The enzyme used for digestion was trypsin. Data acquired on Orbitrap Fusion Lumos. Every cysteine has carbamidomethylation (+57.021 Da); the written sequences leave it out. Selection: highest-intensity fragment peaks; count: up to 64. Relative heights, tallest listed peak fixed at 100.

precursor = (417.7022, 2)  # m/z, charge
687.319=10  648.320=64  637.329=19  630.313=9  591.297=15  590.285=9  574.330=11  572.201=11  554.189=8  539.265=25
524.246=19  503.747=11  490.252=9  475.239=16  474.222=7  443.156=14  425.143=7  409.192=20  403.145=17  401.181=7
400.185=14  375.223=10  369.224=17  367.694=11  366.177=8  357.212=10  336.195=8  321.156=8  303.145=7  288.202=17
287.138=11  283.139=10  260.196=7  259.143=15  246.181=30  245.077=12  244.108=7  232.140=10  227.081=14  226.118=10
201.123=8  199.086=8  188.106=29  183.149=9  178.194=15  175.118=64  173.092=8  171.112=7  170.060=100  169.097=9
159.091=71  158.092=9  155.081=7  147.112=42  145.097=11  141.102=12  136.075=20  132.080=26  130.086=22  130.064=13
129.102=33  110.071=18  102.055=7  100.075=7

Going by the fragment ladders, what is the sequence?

Neutral precursor mass: 833.390 Da, from m/z 417.7022 at charge 2+.

From the C-terminus, the y series, with water plus one proton (19.018) as its origin:
y1 147.112: +128.094 = K
y2 246.181: +99.069 = V
y3 375.223: +129.042 = E
y4 490.252: +115.029 = D
y5 591.297: +101.045 = T
y6 648.320: +57.023 = G
Remaining mass between the last y ion and MH+: 186.08 = W

For the matched peptide, WGTDEVK, the calculated mass is 833.392 Da.

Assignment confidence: firm, 99%
Marked peaks:
imm(E) 102.055
y1-18 129.102
y1-17 130.086
y1 147.112
imm(W) 159.091
b2 244.108
y2 246.181
y3-18 357.212
y3 375.223
GTDE internal 403.145
prec-17(2+) 409.192
y4 490.252
y5 591.297
y6-18 630.313
y6 648.320